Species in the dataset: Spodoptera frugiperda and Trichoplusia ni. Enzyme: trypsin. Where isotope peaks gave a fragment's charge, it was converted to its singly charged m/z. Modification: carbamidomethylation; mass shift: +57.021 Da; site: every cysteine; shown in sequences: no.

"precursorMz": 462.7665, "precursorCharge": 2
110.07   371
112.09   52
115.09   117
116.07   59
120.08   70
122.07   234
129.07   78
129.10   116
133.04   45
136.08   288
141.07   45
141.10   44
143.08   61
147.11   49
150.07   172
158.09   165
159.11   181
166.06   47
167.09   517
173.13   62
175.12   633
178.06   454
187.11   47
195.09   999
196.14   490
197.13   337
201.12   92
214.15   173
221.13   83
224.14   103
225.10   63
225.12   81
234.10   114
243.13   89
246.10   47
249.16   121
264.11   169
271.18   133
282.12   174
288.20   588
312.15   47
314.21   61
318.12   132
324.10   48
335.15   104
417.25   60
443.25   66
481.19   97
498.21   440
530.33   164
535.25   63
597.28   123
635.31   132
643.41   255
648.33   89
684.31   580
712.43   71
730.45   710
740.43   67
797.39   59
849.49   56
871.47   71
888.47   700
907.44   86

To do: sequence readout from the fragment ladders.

The precursor appears at m/z 462.7665 with charge 2+; its neutral mass is 923.518 Da.

y series (read from the C-terminus; start 19.018, water plus a proton):
y1 175.12: +156.10 = R
y2 288.20: +113.08 = L/I
y3 417.25: +129.05 = E
y4 530.33: +113.08 = L/I
y5 643.41: +113.08 = L/I
y6 730.45: +87.04 = S
Whole peptide (MH+) minus the last y ion: 194.08 = possibly G + H (order not shown)

b series from the N-terminal end, starting value H+ (1.007):
b2 195.09: +194.08 = possibly G + H (order not shown)
b3 282.12: +87.03 = S

So far the sequence reads (194.08 Da)SLLELR, with masses in place of the unread parts. Leu and Ile weigh the same, so both are written L.

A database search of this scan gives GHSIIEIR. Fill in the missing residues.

GH weighs 194.080, for the gap of 194.08.
The peptide's calculated mass is 923.519 Da.

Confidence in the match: high, 99%
Peak assignments: 175.12 y1 +R, 288.20 y2 +I, 417.25 y3 +E, 530.33 y4 +I, 643.41 y5 +I, 730.45 y6 +S, 195.09 b2 +GH, 282.12 b3 +S, 158.09 y1-NH3, 271.18 y2-NH3, 712.43 y6-H2O, 849.49 y7-H2O, 264.11 b3-H2O, 167.09 a2, 173.13 internal SI-CO, 201.12 internal SI, 225.10 internal HS, 225.12 internal IE-H2O, 243.13 internal IE, 314.21 internal SII, 443.25 internal SIIE, 110.07 H immonium, 112.09 R-NH3 immonium